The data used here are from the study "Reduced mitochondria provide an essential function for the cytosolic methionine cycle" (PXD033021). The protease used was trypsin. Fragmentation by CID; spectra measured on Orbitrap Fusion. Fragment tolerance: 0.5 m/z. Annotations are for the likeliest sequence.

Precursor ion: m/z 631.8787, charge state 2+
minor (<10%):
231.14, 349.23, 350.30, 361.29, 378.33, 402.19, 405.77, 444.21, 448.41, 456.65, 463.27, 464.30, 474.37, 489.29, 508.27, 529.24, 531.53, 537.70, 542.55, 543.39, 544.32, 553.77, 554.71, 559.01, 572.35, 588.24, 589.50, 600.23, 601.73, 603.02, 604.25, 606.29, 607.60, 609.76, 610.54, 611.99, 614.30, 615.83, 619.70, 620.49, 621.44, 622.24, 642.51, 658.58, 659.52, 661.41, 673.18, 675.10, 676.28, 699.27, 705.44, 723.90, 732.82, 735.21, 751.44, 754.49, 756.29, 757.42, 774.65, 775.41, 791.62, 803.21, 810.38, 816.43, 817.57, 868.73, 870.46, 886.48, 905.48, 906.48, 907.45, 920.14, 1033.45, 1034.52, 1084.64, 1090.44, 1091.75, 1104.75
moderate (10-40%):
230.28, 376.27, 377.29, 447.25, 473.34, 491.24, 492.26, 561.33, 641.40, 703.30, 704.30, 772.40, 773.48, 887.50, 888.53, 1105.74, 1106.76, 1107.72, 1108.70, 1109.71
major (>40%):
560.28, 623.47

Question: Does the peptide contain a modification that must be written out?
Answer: Yes (a TMT 6/10/11-plex tag on the N-terminus and a TMT 6/10/11-plex tag on K7).

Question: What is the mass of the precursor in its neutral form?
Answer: The m/z less the proton mass (1.00728), all multiplied by 2, is 1261.743 Da.

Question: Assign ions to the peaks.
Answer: 376.27 = y1 +K[+229.1629] | 447.25 = y2 +A | 772.40 = y5 +PDL | 886.48 = y6 +N | 377.29 = b1 +[+229.1629]-F | 491.24 = b2 +N | 588.24 = b3 +P | 703.30 = b4 +D | 816.43 = b5 +L | 887.50 = b6 +A | 473.34 = b2-H2O | 870.46 = b6-NH3 | 349.23 = a1 | 463.27 = a2 | 560.28 = a3 or y3 | 378.33 = b1+i | 448.41 = y2+i | 474.37 = b2-H2O+i | 888.53 = b6+i

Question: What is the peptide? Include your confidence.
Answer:
#1 [+229.1629]-FNPDLAK[+229.1629] [0.99]

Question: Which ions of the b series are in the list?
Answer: b1, b2, b3, b4, b5 and b6.